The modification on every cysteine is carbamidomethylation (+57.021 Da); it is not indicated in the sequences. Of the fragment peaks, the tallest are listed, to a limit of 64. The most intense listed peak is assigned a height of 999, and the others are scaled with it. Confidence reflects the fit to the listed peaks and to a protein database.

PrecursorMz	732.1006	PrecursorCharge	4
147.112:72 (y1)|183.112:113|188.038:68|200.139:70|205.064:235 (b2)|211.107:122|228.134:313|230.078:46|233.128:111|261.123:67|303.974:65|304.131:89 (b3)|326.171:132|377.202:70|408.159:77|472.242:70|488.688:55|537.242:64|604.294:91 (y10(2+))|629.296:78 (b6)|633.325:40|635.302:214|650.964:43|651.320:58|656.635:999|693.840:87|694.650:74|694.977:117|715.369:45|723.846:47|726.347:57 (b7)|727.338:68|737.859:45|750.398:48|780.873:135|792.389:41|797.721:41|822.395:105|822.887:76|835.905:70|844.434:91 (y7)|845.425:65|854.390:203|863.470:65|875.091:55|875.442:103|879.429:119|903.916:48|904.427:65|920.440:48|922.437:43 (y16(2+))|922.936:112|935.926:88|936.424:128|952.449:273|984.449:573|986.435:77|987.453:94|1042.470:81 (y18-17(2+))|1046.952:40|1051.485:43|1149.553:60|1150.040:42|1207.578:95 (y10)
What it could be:
#1 GM[+15.9949]VPLDPVQESSSFDLPHEPTQSHFK [probable]
Modified residues: oxidation on M2 | Explained intensity: 13% | Bonds covered: 8 of 25 | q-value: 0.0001 | From protein: Zinc finger protein with KRAB and SCAN domains 1 (ZKSCAN1, E1BIL7) | Stretches of unproven order: G1-M2, P4-D6, V8-E10, S11-L16, P17-E19, P20-F25

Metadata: The sample under study is from Bos taurus. Sample conditions: material: testes parenchyma. Proteolytic enzyme: trypsin. Mass spectrometer: Q Exactive. Fragmentation method: HCD.